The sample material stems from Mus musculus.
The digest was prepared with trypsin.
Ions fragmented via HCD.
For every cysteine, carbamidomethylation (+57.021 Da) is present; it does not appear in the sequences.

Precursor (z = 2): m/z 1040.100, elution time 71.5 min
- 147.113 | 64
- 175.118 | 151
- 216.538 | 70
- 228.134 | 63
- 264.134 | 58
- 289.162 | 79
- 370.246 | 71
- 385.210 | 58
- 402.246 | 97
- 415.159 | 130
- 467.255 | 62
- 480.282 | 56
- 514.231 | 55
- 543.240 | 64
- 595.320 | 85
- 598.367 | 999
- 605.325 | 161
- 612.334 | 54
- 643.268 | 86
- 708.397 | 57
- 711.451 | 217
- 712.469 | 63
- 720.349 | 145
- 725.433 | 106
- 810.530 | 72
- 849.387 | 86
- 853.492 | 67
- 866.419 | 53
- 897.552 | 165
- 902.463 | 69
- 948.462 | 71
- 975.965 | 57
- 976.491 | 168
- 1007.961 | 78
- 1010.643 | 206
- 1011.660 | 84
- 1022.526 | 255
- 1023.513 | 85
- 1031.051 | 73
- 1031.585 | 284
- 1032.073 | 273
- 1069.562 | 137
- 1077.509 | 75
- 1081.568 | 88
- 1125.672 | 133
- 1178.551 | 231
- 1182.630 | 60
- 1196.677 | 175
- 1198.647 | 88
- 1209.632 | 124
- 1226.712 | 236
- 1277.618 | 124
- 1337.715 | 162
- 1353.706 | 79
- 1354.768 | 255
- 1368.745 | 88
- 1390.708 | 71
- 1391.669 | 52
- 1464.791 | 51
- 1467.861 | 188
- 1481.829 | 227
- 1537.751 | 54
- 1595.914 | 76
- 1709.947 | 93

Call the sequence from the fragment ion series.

The precursor, m/z 1040.100 with charge state 2+, has neutral mass 2078.185 Da.

Starting from water plus a proton (19.018), the y series reads from the C-terminus:
y1 175.118: +156.100 = R
y2 289.162: +114.044 = N
y3 402.246: +113.084 = L/I
y5 598.367: +196.121 = a gap (could be P + V, in either order)
y6 711.451: +113.084 = L/I
y7 810.530: +99.079 = V
y8 897.552: +87.022 = S
y9 1010.643: +113.091 = L/I
y10 1125.672: +115.029 = D
y11 1226.712: +101.040 = T
y12 1354.768: +128.056 = Q
y13 1467.861: +113.093 = L/I
y14 1595.914: +128.053 = Q
y15 1709.947: +114.033 = N
How far from the last y ion to MH+? 369.25 = a gap, left open

b series, N-terminal residue first, counted from a proton (1.007):
b(n) 370.246: +369.239 = a gap, left open
b(n) 725.433: +355.187 = a gap, left open
b(n) 853.492: +128.059 = Q
b(n) 1069.562: +216.070 = a gap (could be D + T, or E + S, in either order)
b(n) 1368.745: +299.183 = a gap (could be L/I + W, in either order)
b(n) 1481.829: +113.084 = L/I

Putting the steps together: [369.239]NQLQTDLSVL[196.121]LNR. This is not a full sequence. Any L could be I.

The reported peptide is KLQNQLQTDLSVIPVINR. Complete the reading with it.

369.239 Da is KLQ, whose residues add up to 369.238.
196.121 Da is PV, whose residues add up to 196.121.
Whole peptide: calculated 2078.185 Da, measured 2078.185.

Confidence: 0.99
Assigned peaks: y1+ at 175.118, y2+ at 289.162, y3+ at 402.246, y5+ at 598.367, y6+ at 711.451, y7+ at 810.530, y8+ at 897.552, y9+ at 1010.643, y10+ at 1125.672, y11+ at 1226.712, y12+ at 1354.768, y13+ at 1467.861, y14+ at 1595.914, y15+ at 1709.947, b3+ at 370.246, b6+ at 725.433, b7+ at 853.492, b9+ at 1069.562, b12+ at 1368.745, b13+ at 1481.829, b4-NH3+ at 467.255, b5-NH3+ at 595.320, b6-NH3+ at 708.397, b13-NH3+ at 1464.791, prec-NH3++ at 1031.585, internal-IN at 228.134